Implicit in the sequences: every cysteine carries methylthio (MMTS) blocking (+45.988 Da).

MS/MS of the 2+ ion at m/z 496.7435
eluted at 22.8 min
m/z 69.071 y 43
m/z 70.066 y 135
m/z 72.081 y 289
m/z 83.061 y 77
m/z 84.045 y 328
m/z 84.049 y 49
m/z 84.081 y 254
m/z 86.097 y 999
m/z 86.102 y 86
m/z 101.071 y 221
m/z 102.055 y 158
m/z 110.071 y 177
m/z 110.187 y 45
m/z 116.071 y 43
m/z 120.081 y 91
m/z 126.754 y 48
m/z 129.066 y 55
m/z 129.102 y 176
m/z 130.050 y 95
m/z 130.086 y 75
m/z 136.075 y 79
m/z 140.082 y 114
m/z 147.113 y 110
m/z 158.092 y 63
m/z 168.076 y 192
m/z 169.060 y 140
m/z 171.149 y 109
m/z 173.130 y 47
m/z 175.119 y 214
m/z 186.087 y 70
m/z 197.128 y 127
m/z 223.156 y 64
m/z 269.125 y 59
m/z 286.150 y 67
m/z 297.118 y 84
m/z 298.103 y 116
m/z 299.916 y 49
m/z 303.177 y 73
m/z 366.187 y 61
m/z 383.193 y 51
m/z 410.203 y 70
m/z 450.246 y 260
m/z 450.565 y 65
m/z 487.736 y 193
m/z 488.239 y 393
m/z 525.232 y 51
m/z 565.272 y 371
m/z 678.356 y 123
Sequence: QGEIDFQR
Conf.: secure, 99%
Modified residues: none
Elemental formula: C42H65N13O15
Theoretical neutral mass: 991.4723 Da
Matched intensity: 57%
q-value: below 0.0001
Protein's organism: Diaphorina citri
Stretches of unproven order: Q1-G2
Ion assignments:
ion	m/z
L/I immonium	86.097
y4	565.272
E-H2O immonium	84.045
y3	450.246
a1	101.071
y1	175.119
p-H2O++	487.736
b2-H2O	168.076
E immonium	102.055
b2-NH3	169.060
y5	678.356
b3-NH3	298.103
F immonium	120.081
b3-H2O	297.118
y2	303.177
b2	186.087
b4-H2O	410.203
y2-NH3	286.150
a2	158.092
b5-H2O	525.232

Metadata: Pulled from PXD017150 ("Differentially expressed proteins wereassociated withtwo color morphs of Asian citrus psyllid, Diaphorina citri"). Organism: Diaphorina citri. The peptides come from proteins digested with trypsin. MS used: Q Exactive.